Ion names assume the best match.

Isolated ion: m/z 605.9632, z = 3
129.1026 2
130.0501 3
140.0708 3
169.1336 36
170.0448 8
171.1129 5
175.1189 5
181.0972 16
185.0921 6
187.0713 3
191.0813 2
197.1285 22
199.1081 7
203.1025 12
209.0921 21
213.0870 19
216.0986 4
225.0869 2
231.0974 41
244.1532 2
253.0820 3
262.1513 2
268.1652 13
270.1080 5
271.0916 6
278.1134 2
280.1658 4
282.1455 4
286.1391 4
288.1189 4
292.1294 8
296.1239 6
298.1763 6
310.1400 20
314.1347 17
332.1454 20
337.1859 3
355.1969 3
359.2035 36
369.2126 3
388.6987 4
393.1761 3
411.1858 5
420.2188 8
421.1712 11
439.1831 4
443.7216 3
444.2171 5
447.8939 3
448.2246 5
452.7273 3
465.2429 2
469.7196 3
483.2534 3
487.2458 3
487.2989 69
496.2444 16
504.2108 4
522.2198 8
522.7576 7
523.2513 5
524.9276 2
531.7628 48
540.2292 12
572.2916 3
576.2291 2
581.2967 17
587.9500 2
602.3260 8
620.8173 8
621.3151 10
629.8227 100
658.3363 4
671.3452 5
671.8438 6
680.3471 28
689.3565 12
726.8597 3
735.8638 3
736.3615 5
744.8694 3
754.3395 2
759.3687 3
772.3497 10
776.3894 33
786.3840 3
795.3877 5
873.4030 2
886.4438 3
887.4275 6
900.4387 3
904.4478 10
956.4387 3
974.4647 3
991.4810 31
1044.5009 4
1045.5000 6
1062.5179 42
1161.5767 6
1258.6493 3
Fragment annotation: y1 +R (175.12), y2 +S (262.15), y3 +P (359.20), y4 +K (487.30), y4++ (244.15), y5 +D (602.33), y6 +S (689.36), y7 +S (776.39), y7++ (388.70), y8 +Q (904.45), y8++ (452.73), y9 +S (991.48), y9++ (496.24), y10 +A (1062.52), y10++ (531.76), y11 +V (1161.58), y11++ (581.30), y12 +P (1258.65), y12++ (629.82), y13++ +T (680.35), y14++ +E (744.87), y15++ +T (795.39), y6-H2O (671.35), y7-NH3 (759.37), y8-H2O (886.44), y8-NH3 (887.43), y8-H2O++ (443.72), y8-NH3++ (444.22), y10-H2O (1044.50), y10-NH3 (1045.50), y10-H2O++ (522.76), y10-NH3++ (523.25), y11-H2O++ (572.29), y12-H2O++ (620.82), y12-NH3++ (621.32), y14-H2O++ (735.86), y15-H2O++ (786.38), b2-H2O (209.09), b3-H2O (310.14), b4-H2O (439.18), b5-H2O (540.23), a2 (199.11), internal PV-CO (169.13), internal VA (171.11), internal PS (185.09), internal PV (197.13), internal TE-CO (203.10), internal TE-H2O (213.09), internal SQ (216.10), internal TE (231.10), internal PVA (268.17), internal TPV-H2O (280.17), internal TPV (298.18), internal TET-H2O (314.13), internal TET (332.15), internal PVAS (355.20), internal TPVA (369.21), internal PVASQ (483.25), y14-H2O++ isotope (736.36)
Top candidate: Q(deam)PTETPVASQSSDKPSR, probability 99%
Error: +1.7 ppm | Explained intensity: 82% | Bond coverage: 15 of 16 | Source protein: Cell division cycle-associated protein 3 (CDCA3, Q99618) | Precursor neutral mass: 1814.868 Da

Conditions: Organism: Homo sapiens. Enzyme used for proteolysis: trypsin. Dissociation method: HCD.